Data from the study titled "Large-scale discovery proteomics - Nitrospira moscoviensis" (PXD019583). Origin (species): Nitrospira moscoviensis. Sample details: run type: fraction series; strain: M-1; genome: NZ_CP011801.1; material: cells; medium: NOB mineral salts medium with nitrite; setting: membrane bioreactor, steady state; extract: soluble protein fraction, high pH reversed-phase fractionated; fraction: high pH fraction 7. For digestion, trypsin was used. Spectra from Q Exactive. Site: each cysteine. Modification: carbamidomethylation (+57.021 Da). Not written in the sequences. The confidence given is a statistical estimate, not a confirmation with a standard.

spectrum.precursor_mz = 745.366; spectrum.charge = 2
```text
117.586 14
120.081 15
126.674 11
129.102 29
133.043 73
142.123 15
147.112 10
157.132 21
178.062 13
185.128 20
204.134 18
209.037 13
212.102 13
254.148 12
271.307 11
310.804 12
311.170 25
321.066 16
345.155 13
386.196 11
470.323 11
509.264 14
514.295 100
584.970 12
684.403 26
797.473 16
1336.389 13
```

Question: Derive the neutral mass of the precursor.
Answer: Evaluating 2 × (m/z − 1.00728) gives 1488.717 Da.

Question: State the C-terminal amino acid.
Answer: K, that is, lysine.

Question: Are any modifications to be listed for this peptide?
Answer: No, none to report.

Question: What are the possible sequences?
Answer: ALCCGMIGLPNVGK
Probability correct: 99%
Lower-ranked matches: n/a

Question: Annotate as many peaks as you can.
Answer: 129.10 y1-H2O, 133.04 imm(C(cam)), 147.11 y1, 157.13 a2, 185.13 b2, 204.13 y2, 212.10 int. PN, 311.17 int. PNV, 321.07 int. CC, 345.16 b3, 514.30 y5, 684.40 y7, 797.47 y8

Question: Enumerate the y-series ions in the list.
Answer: y1, y2, y5, y7 and y8.

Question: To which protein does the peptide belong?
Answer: Ribosome-binding ATPase YchF (ychF, A0A0K2G823), residues 2 to 15.

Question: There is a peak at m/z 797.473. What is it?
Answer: m/z 797.473 is labelled y8, which refers to the last 8 residues (IGLPNVGK), charge 1+.

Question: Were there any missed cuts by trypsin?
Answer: Missed cleavages: none.